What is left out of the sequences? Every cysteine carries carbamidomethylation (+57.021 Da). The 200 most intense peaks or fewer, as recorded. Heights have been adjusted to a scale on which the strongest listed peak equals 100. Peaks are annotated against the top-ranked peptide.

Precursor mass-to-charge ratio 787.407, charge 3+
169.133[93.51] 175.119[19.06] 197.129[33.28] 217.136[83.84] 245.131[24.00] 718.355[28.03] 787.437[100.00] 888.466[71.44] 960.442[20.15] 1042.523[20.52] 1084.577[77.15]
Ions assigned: y6 (718.355) | y8 +GL (888.466) | y10 +PV (1084.577) | b2 +ML (245.131) | b9 (1042.523) | a2 (217.136) | internal PV-CO (169.133) | internal PV (197.129)
Proposed sequence: MLNETKEPVFSPVGLIDDDLK [very likely, 90%]
Modified residues: none
Share of listed intensity explained: 76%
Bond coverage: 5 of 20
Observed mass: 2359.199 Da

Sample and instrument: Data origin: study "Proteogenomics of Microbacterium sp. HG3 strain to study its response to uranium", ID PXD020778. Sample: Microbacterium sp. Cleaved with trypsin. Note that the instrument was Q Exactive HF.